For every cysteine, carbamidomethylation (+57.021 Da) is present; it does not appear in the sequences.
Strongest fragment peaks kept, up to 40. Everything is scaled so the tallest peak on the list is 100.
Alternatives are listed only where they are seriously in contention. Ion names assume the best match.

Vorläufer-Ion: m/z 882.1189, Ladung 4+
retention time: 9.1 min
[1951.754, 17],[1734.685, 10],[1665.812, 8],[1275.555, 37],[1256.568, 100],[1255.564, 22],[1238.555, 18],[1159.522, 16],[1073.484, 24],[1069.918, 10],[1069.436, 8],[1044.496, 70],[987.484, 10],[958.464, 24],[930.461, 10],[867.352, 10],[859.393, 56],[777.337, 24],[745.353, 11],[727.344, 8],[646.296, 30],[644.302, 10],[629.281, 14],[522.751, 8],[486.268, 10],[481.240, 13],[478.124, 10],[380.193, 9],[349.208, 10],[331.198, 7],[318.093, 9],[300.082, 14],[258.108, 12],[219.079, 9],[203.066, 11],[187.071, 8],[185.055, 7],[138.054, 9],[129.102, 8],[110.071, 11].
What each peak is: 110.071 is imm. H | 129.102 is y1-18 | 185.055 is internal DS-18 | 187.071 is internal GE | 203.066 is internal DS | 219.079 is internal AM(ox) | 258.108 is internal GEA | 300.082 is internal DSD-18 | 318.093 is internal DSD | 331.198 is y3-18 | 349.208 is y3 | 380.193 is b3 | 478.124 is internal SDCD | 481.240 is b4 | 486.268 is y4 | 522.751 is y9^2 | 629.281 is y5-17 | 644.302 is b5 | 646.296 is y5 | 727.344 is b6-18 | 745.353 is b6 | 777.337 is y6 | 859.393 is b8 | 867.352 is y15^2 | 958.464 is b9 | 987.484 is y8 | 1044.496 is y9 | 1073.484 is b10 | 1159.522 is y10 | 1238.555 is y11-18 | 1256.568 is y11 | 1275.555 is b12 | 1951.754 is y17
ID: IEHTYTGGVDSDLGEAM(ox)SDCDPDGPLMCHTTK
Match confidence: secure
PTMs: oxidation on M17
Theoretical neutral mass: 3524.4476 Da
Error: -0.3 ppm
Bond coverage: 18 of 31
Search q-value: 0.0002
Neutral mass: 3524.446 Da
Order not fixed by the main ion series: I1-H3, S11-D12, L13-E15, A16-M17, S18-D21, P25-L26, T30-K32

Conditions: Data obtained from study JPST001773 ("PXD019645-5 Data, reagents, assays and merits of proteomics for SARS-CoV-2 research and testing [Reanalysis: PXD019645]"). Proteolytic enzyme: trypsin. Tandem mass spectra were obtained on Orbitrap Fusion Lumos.